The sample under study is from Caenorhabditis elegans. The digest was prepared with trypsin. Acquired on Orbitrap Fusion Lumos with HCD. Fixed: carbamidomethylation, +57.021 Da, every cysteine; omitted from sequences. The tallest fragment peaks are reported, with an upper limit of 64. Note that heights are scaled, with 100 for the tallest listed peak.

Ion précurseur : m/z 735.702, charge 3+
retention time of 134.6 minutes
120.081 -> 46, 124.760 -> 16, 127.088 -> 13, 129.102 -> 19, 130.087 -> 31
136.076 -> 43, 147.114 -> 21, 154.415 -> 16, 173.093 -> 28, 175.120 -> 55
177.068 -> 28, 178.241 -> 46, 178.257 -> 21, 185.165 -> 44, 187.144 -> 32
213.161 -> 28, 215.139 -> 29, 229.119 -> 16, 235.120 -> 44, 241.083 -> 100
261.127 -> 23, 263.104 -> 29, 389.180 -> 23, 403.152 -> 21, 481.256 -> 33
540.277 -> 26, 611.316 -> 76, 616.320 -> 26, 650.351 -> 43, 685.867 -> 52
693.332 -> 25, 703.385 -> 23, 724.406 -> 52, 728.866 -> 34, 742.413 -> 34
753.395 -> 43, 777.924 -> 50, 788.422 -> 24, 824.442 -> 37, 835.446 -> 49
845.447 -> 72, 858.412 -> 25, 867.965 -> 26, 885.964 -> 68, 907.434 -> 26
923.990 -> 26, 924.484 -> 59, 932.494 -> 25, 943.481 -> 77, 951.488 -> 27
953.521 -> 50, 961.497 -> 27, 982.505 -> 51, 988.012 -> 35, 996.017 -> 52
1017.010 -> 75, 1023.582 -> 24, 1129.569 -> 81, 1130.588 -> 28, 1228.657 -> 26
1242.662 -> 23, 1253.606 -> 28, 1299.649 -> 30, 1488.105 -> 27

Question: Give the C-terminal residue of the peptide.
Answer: R = arginine.

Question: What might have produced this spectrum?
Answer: ATFDTDALAAVFHGGEDALKR (0.99)

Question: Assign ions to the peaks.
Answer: y10+ at 1129.569, y18++ at 943.481, y19++ at 1017.010, y8+ at 845.447, y17++ at 885.964, y1+ at 175.120, y13++ at 685.867, y9+ at 982.505, y15++ at 777.924, y16++ at 835.446, Imm-F at 120.081, y12++ at 650.351, y14++ at 742.413, b2+ at 173.093, y11+ at 1228.657, y7+ at 788.422

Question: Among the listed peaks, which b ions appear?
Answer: b2.

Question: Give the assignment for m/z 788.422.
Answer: The peak at m/z 788.422 is y7+: the last 7 residues (GEDALKR), charge 1+.